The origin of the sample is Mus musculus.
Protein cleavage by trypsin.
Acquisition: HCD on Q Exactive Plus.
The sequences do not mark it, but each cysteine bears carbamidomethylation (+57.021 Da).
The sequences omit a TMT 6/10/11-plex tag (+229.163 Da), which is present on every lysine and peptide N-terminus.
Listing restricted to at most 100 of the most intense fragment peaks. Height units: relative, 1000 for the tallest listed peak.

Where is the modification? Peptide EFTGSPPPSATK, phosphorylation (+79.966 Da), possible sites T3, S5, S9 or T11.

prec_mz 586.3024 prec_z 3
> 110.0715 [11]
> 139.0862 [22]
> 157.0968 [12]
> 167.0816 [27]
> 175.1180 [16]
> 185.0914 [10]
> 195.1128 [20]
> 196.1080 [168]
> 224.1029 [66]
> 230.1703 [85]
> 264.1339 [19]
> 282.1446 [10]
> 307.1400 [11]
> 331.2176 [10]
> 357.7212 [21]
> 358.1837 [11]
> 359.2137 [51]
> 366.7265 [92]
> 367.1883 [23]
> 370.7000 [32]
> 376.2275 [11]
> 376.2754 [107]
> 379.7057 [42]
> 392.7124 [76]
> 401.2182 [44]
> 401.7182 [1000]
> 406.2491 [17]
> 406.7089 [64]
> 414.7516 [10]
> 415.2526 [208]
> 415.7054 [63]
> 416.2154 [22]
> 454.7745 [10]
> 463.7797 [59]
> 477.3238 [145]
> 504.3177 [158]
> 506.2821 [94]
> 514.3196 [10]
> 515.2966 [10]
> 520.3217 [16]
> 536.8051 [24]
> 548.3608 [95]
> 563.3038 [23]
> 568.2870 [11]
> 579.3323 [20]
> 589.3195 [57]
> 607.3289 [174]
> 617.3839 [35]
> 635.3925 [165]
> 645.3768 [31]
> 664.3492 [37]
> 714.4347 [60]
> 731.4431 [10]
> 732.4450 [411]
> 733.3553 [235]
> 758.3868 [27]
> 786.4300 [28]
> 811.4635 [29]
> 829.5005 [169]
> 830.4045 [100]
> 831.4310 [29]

The position is S5, as in EFTGS[+79.9663]PPPSATK. The signal assigned to b3 at 607.3289 and b4 at 664.3492 is compatible with S5 and not with T3. With the modification on S5 there is a fit to y6²⁺ at 415.2526, y5 at 732.4450 and y6 at 829.5005; with it on S9 there is not. The signal assigned to y6²⁺ at 415.2526, y5 at 732.4450 and y6 at 829.5005 is compatible with S5 and not with T11.

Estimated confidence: 99%
Labelled peaks: y1 = 376.2754, y2 = 477.3238, y3 = 548.3608, y4 = 635.3925, y5 = 732.4450, y5²⁺ = 366.7265, y6 = 829.5005, y6²⁺ = 415.2526, y7²⁺ = 463.7797, b1 = 359.2137, b2 = 506.2821, b3 = 607.3289, b4 = 664.3492, y4-H2O = 617.3839, y5-H2O = 714.4347, y5-H2O²⁺ = 357.7212, y6-H2O²⁺ = 406.2491, y7-H2O²⁺ = 454.7745, b3-H2O = 589.3195, a1 = 331.2176, a3 = 579.3323, int PS-CO = 157.0968, int PS-H2O = 167.0816, int PS = 185.0914, int PP = 195.1128, int PPS-H2O = 264.1339, int PPS = 282.1446, intact tag = 230.1703